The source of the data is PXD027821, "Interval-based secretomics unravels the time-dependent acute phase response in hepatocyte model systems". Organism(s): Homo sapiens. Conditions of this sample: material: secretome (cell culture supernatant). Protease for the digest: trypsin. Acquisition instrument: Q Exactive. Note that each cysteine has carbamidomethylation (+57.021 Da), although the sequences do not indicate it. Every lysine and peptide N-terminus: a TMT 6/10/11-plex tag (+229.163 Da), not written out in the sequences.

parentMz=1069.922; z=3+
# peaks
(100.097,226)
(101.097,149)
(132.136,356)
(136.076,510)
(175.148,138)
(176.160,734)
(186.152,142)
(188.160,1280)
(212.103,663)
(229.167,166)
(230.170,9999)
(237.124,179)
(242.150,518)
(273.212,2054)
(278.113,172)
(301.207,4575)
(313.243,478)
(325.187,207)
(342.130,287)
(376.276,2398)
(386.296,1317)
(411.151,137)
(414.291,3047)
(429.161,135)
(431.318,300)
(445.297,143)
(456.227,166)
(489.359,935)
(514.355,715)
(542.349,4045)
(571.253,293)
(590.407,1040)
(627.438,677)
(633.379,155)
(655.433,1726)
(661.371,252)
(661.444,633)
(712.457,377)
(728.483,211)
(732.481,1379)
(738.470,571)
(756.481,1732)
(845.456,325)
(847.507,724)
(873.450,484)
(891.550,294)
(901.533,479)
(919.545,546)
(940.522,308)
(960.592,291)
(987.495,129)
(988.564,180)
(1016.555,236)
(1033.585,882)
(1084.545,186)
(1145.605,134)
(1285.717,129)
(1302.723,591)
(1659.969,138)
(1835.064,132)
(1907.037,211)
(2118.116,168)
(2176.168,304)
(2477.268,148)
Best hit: AIQLTYNPDESSKPNMIDAATLK - almost certain, 99%
Modified residues: only the fixed ones
Formula: C133[13C]12H238N31[15N]3O44S
Cleavages seen: 15 of 22
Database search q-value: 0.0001
Protein match: Fibrinogen gamma chain (FGG, P02679)
Protein positions: 89-111
Measured neutral mass: 3206.744 Da
Fragment assignments: 136.076 = immonium Y | 212.103 = internal NP | 230.170 = intact tag | 242.150 = internal IQ | 273.212 = a1+ | 278.113 = internal YN | 301.207 = b1+ | 342.130 = internal PDE | 376.276 = y1+ | 386.296 = a2+ | 414.291 = b2+ | 429.161 = internal PDES | 445.297 = internal SK | 456.227 = internal PNMI | 489.359 = y2+ | 514.355 = a3+ | 542.349 = b3+ | 571.253 = internal PNMID | 590.407 = y3+ | 627.438 = a4+ | 655.433 = b4+ | 661.371 = internal ESSK | 661.444 = y4+ | 728.483 = a5+ | 732.481 = y5+ | 738.470 = b5-H2O+ | 756.481 = b5+ | 847.507 = y6+ | 873.450 = internal PDESSK | 891.550 = a6+ | 901.533 = b6-H2O+ | 919.545 = b6+ | 960.592 = y7+ | 1016.555 = b7-NH3+ | 1033.585 = b7+ | 1302.723 = y10+